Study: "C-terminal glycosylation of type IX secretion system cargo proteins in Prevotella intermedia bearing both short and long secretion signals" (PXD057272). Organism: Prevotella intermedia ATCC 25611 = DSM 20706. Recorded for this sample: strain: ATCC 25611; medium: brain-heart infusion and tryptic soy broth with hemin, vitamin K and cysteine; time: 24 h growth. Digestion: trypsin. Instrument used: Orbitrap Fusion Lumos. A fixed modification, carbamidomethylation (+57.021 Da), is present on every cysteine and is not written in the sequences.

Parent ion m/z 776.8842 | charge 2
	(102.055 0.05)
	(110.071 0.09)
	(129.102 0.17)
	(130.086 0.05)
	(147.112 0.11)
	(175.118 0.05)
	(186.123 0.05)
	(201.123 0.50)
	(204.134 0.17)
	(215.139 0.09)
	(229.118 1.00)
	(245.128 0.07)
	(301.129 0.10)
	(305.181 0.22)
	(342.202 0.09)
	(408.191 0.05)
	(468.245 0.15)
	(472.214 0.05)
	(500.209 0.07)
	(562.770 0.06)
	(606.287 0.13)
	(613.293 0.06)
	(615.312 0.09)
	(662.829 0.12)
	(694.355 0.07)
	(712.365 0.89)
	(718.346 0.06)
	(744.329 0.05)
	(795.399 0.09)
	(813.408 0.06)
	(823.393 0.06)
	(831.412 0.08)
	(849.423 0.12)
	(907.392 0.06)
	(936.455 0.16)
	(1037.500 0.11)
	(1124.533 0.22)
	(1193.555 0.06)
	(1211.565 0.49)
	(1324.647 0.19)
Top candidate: VEISSTSHPFYTGK
Confidence in the match: confident, 99%
Molecular formula: C70H105N17O23 | Calculated monoisotopic mass: 1551.7569 Da | Mass error: -2.0 ppm | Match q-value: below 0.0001 | Order taken from the database: V1-E2
Fragment annotation: 147.11 y(1), 204.13 y(2), 305.18 y(3), 468.25 y(4), 615.31 y(5), 712.37 y(6), 849.42 y(7), 936.46 y(8), 1037.50 y(9), 1124.53 y(10), 562.77 y(10)++, 1211.57 y(11), 606.29 y(11)++, 1324.65 y(12), 662.83 y(12)++, 229.12 b(2), 342.20 b(3), 129.10 y(1)-H2O, 130.09 y(1)-NH3, 186.12 y(2)-H2O, 694.36 y(6)-H2O, 831.41 y(7)-H2O, 1193.56 y(11)-H2O, 718.35 y(13)-H2O++, 823.39 b(8)-H2O, 201.12 a(2), 245.13 PF internal, 408.19 PFY internal, 102.06 immonium E, 110.07 immonium H